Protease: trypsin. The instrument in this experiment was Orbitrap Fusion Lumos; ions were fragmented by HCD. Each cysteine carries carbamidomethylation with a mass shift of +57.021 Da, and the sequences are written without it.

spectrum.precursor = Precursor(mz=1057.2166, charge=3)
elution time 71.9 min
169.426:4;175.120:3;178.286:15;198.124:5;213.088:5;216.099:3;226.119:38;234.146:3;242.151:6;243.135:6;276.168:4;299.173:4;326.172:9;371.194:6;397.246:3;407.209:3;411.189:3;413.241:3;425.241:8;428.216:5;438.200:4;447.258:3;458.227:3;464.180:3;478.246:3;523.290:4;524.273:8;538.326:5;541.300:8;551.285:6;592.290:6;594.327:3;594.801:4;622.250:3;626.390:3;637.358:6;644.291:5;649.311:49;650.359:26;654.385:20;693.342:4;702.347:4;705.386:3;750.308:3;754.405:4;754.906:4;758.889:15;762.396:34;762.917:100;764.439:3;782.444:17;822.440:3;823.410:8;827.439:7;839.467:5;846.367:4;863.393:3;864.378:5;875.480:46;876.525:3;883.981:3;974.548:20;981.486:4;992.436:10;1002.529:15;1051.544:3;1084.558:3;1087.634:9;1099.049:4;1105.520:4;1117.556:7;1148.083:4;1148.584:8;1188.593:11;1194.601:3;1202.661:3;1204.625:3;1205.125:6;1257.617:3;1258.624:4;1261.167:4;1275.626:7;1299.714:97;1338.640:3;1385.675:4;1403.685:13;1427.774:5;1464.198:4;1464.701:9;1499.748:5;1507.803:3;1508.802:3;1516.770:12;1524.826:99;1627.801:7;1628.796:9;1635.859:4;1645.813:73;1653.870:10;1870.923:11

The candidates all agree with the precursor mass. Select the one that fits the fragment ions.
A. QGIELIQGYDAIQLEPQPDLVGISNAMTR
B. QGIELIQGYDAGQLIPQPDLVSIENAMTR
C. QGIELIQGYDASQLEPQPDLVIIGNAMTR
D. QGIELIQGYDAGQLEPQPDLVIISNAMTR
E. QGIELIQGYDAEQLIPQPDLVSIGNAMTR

Answer: C (QGIELIQGYDASQLEPQPDLVIIGNAMTR). Matching b and y ions: 18 for A, 17 for B, 36 for C, 17 for D and 19 for E.

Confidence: confident
Fragment matches:
y1	175.12
internal PQ-28	198.12
internal PD	213.09
internal SQ	216.10
internal PQ	226.12
internal IQ	242.15
internal IE	243.14
y2	276.17
b3	299.17
internal PDL	326.17
internal QLE	371.19
y3	407.21
b4-17	411.19
internal GIEL	413.24
internal PDLV	425.24
b4	428.22
internal PQPD	438.20
internal SQLE	458.23
internal QGYD	464.18
y4	478.25
b5-18	523.29
b5-17	524.27
internal PDLVI	538.33
b5	541.30
internal PQPDL	551.29
y5	592.29
a6	626.39
b6-17	637.36
y6	649.31
y12(2+)	650.36
b6	654.39
y13-18(2+)	705.39
y14-17(2+)	754.41
y14-17(2+) isotope	754.91
y7	762.40
y14(2+)	762.92
b7-18	764.44
b7	782.44
b8-17	822.44
y15(2+)	827.44
b8	839.47
y8	875.48
y16(2+)	883.98
y9	974.55
b9	1002.53
precursor-17(3+)	1051.54
y20(2+)	1084.56
y10	1087.63
b10	1117.56
b11	1188.59
y22(2+)	1194.60
y11	1202.66
b12-18	1257.62
y23(2+)	1258.62
b12	1275.63
y12	1299.71
b13-18	1385.68
b13	1403.69
y13	1427.77
b14-17	1499.75
y14-17	1507.80
y14-17 isotope	1508.80
b14	1516.77
y14	1524.83
b15-18	1627.80
b15-17	1628.80
y15-18	1635.86
b15	1645.81
y15	1653.87
b17	1870.92